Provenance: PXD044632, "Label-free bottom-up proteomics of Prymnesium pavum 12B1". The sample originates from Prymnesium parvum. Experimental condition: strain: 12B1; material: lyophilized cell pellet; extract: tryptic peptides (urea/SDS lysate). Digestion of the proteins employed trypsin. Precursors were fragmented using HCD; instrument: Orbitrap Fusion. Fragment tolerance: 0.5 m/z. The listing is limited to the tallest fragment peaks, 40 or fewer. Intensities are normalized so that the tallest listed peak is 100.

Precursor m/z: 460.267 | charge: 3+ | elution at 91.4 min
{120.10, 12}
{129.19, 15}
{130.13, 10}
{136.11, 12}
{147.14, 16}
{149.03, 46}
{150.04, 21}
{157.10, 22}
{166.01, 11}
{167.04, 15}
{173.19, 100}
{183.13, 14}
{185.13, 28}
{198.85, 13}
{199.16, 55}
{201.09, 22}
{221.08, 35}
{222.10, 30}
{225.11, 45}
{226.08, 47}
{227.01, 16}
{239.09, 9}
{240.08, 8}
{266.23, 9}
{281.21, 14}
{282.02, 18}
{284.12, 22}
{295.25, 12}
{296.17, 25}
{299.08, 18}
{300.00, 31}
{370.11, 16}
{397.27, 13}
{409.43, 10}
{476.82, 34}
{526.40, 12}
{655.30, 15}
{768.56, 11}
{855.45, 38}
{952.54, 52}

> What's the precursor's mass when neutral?
1377.779 Da [(m/z − 1.00728) × 3].

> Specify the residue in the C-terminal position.
K (lysine).

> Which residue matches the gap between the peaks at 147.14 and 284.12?
They sit 136.98 apart, and that matches histidine (H) (residue mass 137.06).

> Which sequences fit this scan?
LLSLPSLEELHK
ID confidence: 99%
Close rivals: none

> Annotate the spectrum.
y1 at 147.14, a2 at 199.16, y2-H2O at 266.23, y2 at 284.12, b3-H2O at 296.17, y3 at 397.27, y8(2+) at 476.82, y4 at 526.40, y5 at 655.30, y7 at 855.45, y8 at 952.54

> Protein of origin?
DNA damage-binding protein 1 (AB1Y20_020120, A0AB34JTS6), residues 569 to 580.

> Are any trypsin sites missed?
No.